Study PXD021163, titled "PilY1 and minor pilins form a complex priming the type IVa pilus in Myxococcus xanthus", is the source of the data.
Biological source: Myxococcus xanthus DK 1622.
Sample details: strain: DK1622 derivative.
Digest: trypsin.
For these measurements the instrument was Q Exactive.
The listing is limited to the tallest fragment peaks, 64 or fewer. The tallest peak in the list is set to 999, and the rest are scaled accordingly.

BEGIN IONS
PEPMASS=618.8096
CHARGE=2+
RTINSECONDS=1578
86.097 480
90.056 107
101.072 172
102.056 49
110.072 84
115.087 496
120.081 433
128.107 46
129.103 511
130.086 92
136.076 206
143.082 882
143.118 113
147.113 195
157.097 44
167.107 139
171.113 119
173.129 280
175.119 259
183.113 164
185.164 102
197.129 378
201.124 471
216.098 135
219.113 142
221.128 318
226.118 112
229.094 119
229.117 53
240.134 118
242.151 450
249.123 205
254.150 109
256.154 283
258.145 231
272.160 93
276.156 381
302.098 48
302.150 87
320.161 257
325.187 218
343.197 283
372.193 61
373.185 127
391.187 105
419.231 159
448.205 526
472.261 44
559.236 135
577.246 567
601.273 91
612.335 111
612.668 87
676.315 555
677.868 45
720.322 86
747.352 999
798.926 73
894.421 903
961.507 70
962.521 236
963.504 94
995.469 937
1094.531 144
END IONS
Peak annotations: {"102.056": "immonium E", "115.087": "a(2)", "120.081": "immonium F", "129.103": "y(1)-H2O", "130.086": "y(1)-NH3", "143.082": "b(2)", "143.118": "internal AV-CO", "147.113": "y(1)", "171.113": "internal AV", "173.129": "internal VT-CO", "183.113": "internal VT-H2O", "201.124": "internal VT", "219.113": "internal FA", "221.128": "internal TF-CO", "229.117": "internal VE", "242.151": "b(3)", "249.123": "internal TF", "254.150": "internal AVT-H2O", "258.145": "y(2)-H2O", "272.160": "internal AVT", "276.156": "y(2)", "302.098": "internal EGD", "302.150": "internal TFA-H2O", "320.161": "internal TFA", "325.187": "b(4)-H2O", "343.197": "b(4)", "419.231": "internal AVTF", "448.205": "y(4)", "559.236": "y(5)-H2O", "577.246": "y(5)", "676.315": "y(6)", "747.352": "y(7)", "894.421": "y(8)", "995.469": "y(9)", "1094.531": "y(10)"}
First choice: AAVTFAVEGDEK (99%)
Elemental formula: C54H85N13O20
Calculated monoisotopic mass: 1235.6034 Da
Explained intensity: 74%
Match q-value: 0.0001
Source protein: Methyl-accepting chemotaxis protein (MXAN_0174, Q1DFW6)
Location: 121-132
Neutral mass: 1235.605 Da